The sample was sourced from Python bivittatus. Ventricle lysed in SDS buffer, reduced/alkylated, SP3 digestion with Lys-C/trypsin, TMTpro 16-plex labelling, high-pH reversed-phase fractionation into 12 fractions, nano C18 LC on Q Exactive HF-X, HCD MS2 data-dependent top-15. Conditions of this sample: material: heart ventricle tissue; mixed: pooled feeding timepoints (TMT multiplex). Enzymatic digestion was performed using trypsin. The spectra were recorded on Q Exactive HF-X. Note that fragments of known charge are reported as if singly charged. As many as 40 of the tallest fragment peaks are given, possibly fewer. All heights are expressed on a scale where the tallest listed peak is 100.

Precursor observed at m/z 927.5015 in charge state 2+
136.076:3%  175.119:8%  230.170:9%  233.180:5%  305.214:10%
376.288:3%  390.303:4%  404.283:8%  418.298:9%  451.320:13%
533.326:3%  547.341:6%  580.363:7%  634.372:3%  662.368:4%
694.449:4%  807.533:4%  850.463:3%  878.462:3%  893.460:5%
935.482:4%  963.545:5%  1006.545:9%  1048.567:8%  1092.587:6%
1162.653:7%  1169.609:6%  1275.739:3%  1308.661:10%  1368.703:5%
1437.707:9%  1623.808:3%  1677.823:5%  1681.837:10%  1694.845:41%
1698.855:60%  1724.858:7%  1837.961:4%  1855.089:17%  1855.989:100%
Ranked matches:
  (+304.21)-LESEELYQAAIQR (0.90)
PTMs: a TMTpro tag on the N-terminus
Molecular formula: C75[13C]7H133N19[15N]2O27
Theoretical neutral mass: 1852.9855 Da
Mass error: +1.6 ppm
Matched intensity: 10%
Backbone bonds with an ion: 4 of 12
Protein: Large ribosomal subunit protein mL40 (MRPL40, A0A9F2QAK3)
Residues: 153-165
Taxon: Python bivittatus
Order taken from the database: E4-Q12
What each peak is:
* 305.214 = tag ion
* 418.298 = b1
* 175.119 = y1
* 547.341 = b2
* 390.303 = a1
* 136.076 = immonium Y
* 634.372 = b3